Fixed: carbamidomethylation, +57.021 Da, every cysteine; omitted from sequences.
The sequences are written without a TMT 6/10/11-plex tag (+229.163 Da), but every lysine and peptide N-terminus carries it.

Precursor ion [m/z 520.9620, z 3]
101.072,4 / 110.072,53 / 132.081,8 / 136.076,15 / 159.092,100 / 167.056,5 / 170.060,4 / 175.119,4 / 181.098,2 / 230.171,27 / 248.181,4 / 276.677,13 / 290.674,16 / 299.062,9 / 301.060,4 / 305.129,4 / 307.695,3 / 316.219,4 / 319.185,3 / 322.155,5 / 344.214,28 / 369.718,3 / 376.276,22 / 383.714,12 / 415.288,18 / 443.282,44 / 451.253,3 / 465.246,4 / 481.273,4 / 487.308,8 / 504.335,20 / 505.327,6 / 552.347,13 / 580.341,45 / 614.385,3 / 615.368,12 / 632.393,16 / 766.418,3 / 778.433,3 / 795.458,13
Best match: NVHWYQQK
Conf.: 99%
Also possible: none in contention
Chemical formula: C67[13C]8H111N17[15N]2O17
Share of listed intensity explained: 85%
Source protein: Ig-like domain-containing protein (A0ABI7ZW30)
Order not fixed by the main ion series: none
Peak annotations: 376.276 is y1; 504.335 is y2; 632.393 is y3; 795.458 is y4; 344.214 is b1; 443.282 is b2; 580.341 is b3; 290.674 is b3²⁺; 766.418 is b4; 383.714 is b4²⁺; 465.246 is b5²⁺; 487.308 is y2-NH3; 614.385 is y3-H2O; 615.368 is y3-NH3; 778.433 is y4-NH3; 316.219 is a1; 415.288 is a2; 552.347 is a3; 101.072 is imm Q; 110.072 is imm H; 136.076 is imm Y; 159.092 is imm W; 230.171 is tag ion

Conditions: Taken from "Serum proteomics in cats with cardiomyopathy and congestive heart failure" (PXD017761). Organism of origin: Felis catus. Sample details: material: serum. Digestion was done with trypsin. Measurements were performed with Q Exactive as the instrument.